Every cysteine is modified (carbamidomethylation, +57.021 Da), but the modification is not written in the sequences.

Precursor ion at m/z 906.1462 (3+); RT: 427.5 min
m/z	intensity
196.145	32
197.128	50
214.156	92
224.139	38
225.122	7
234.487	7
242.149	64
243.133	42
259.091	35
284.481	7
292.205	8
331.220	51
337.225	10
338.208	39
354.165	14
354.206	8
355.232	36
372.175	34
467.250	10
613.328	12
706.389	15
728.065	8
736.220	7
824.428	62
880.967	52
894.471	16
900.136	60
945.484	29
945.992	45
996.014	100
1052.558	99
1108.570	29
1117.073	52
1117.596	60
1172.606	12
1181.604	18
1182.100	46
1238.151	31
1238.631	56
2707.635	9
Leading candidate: QLLEELTELPVMVELASDFLDRR
Confidence: 90%
PTMs: none
Formula: C120H198N30O39S
Matched intensity: 84%
Bond coverage: 10 of 22
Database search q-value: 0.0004
Source protein: glutamine--fructose-6-phosphate transaminase (isomerizing) (TRIADDRAFT_49689, B3RLP7)
Order not shown by the fragments: Q1-L2, P10-D18, F19-D21
Explained peaks:
mz,ion
197.128,int. PV
214.156,a2
224.139,b2-H2O
225.122,b2-NH3
242.149,b2
243.133,int. LE
259.091,int. EE
331.220,y2
337.225,b3-H2O
338.208,b3-NH3
354.165,int. LEE-H2O
355.232,b3
372.175,int. LEE
467.250,b4-NH3
613.328,b5
706.389,y5
824.428,y14²⁺
880.967,y15²⁺
900.136,prec-H2O³⁺
945.484,y16²⁺
945.992,y16²⁺ M+1
996.014,y17²⁺
1052.558,y18²⁺
1108.570,y19-NH3²⁺
1117.073,y19²⁺
1172.606,y20-H2O²⁺
1181.604,y20²⁺
1182.100,y20²⁺ M+1
1238.151,y21²⁺

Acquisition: Material from Trichoplax sp. H2 was analysed. Sample conditions: material: whole animals. The proteins were cleaved with trypsin. Note that the data were acquired on Q Exactive with HCD fragmentation.